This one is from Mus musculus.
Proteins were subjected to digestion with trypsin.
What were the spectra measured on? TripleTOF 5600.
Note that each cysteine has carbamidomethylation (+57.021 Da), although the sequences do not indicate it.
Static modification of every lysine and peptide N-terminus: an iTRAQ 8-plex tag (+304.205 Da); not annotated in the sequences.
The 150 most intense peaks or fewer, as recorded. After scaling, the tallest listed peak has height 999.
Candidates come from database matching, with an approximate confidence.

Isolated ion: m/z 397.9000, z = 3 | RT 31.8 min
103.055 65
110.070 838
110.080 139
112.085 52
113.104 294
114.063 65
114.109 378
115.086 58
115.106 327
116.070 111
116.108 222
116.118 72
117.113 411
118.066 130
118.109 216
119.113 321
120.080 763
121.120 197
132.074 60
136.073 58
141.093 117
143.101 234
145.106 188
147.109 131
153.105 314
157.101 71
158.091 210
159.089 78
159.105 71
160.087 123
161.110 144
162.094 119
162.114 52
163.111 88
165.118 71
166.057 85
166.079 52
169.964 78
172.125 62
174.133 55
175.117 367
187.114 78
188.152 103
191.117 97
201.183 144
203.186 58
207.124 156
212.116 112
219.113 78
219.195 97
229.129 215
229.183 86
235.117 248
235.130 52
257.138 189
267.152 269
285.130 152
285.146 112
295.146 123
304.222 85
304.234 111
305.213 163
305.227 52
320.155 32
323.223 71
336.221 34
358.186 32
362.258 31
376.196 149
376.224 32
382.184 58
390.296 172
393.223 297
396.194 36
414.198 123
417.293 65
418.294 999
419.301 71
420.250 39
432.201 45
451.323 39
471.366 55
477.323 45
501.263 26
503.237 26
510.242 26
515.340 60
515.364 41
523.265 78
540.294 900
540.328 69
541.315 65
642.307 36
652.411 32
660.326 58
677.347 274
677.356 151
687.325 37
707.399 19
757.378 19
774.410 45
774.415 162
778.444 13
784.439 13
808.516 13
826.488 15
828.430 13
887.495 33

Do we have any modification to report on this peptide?
Negative.

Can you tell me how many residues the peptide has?
Residue count: 7.

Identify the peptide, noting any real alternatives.
#1 LPHFFAR (very high)

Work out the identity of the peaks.
mz,ion
110.07,H immonium
113.10,reporter ion
114.11,reporter ion
115.11,reporter ion
116.11,reporter ion
116.12,reporter ion
117.11,reporter ion
118.11,reporter ion
119.11,reporter ion
121.12,reporter ion
158.09,y1-NH3+
175.12,y1+
191.12,int. FA-CO
207.12,int. PH-CO
219.11,int. FA
229.13,y2-NH3+
235.12,int. PH
267.15,int. FF-CO
295.15,int. FF
305.21,tag ion
376.20,y3-NH3+
390.30,a1+
393.22,y3+
418.29,b1+
419.30,b1+ M+1
432.20,int. HFF
503.24,int. HFFA
515.34,b2+
523.27,y4-NH3+
540.29,y4+
652.41,b3+
660.33,y5-NH3+
677.36,y5+
757.38,y6-NH3+
774.41,y6+

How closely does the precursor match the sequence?
Theoretical m/z = 397.9028, thus error = -7.2 ppm.